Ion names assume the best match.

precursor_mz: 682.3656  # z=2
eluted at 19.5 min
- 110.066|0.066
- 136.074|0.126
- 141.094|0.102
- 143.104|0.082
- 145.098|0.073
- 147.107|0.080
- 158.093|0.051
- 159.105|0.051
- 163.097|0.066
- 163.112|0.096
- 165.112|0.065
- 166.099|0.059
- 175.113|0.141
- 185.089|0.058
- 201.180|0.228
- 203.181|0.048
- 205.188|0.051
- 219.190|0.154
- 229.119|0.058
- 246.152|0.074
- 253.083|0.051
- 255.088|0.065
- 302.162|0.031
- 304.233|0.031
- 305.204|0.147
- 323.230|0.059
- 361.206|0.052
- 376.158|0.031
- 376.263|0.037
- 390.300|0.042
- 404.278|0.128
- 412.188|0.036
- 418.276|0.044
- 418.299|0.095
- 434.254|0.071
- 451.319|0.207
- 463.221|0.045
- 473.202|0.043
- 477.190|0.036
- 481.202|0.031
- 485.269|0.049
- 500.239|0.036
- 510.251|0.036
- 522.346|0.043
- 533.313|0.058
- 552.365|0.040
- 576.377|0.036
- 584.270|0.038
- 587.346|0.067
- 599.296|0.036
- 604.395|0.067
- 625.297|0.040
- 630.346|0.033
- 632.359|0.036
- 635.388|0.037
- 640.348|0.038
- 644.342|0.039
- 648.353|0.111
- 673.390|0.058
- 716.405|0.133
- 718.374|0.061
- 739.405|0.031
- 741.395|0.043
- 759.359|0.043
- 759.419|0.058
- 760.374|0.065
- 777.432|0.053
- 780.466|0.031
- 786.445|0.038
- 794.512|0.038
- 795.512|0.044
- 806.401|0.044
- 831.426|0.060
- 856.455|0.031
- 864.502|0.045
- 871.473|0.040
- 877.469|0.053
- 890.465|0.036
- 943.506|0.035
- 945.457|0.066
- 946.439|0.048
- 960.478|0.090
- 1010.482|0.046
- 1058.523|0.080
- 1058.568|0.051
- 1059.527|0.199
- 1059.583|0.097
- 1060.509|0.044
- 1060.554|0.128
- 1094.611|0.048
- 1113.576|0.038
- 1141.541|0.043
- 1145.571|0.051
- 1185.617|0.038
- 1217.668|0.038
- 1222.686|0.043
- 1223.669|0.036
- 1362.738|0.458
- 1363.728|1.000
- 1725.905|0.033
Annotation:
- y5+, 587.35
- y6+ +E, 716.41
- y7+ +D, 831.43
- y8+ +E, 960.48
- b1+ +(+304.21)-V, 404.28
- b2+ +E, 533.31
- b3+ +D, 648.35
- b5+ +EL, 890.47
- y1-NH3+, 158.09
- b3-H2O+, 630.35
- prec+, 1363.73
Peptide: (+304.21)-VEDELIADR
Certainty: 90%
Modified residues: an iTRAQ 8-plex tag on the N-terminus; Error: -9.6 ppm; Bond coverage: 5 of 8; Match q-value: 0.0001; Order not fixed by the main ion series: I6-R9

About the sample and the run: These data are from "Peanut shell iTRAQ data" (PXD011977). The analysed material came from Arachis hypogaea. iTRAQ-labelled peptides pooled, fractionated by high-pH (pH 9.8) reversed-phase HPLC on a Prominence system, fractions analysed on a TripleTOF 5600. Recorded for this sample: run type: fraction series; material: shell; extract: high-pH reversed-phase peptide fraction; itraq channels: mixed treatment conditions. The proteins were cleaved with trypsin. Acquisition instrument: TripleTOF 5600.